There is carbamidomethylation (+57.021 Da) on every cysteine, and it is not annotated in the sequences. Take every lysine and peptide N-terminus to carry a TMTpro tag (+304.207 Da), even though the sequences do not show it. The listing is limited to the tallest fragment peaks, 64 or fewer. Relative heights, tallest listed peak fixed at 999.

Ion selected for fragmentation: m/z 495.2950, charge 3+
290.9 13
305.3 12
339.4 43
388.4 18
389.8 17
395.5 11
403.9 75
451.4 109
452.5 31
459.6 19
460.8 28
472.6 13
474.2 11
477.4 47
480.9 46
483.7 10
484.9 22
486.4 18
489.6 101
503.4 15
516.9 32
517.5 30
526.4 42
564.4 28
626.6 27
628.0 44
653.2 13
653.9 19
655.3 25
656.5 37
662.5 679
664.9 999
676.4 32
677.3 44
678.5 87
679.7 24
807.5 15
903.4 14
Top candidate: TRDENIK (prob. 85%)
Modified residues: only the fixed ones
Elemental formula: C51[13C]14H112N14[15N]4O20
Precursor error: -1.3 ppm
Bonds covered: 4 of 6
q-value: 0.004
Source protein: CD109 antigen (CD109, Q6YHK3)
Taxon: Homo sapiens
Precursor neutral mass: 1482.863 Da
Residues the ladder does not order: T1-D3
Fragment ions: 451.4 = y1, 564.4 = y2, 678.5 = y3, 807.5 = y4, 677.3 = b3, 339.4 = b3(2+), 403.9 = b4(2+), 460.8 = b5(2+), 517.5 = b6(2+), 489.6 = precursor-H2O(3+), 452.5 = y1 13C, 679.7 = y3 13C

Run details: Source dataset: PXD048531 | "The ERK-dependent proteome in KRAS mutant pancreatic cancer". Biological source: Homo sapiens. Conditions of this sample: material: cultured cells; health: pancreatic ductal adenocarcinoma (KRAS mutant); extract: total peptides (global proteome); multiplexed conditions: SCH772984 1 uM vs vehicle (DMSO), 1 h and 24 h; fraction: 16. The digest was prepared with trypsin. MS instrument: Orbitrap Fusion Lumos | fragmentation: CID. Low-resolution MS/MS; allow 0.5 m/z on fragment masses.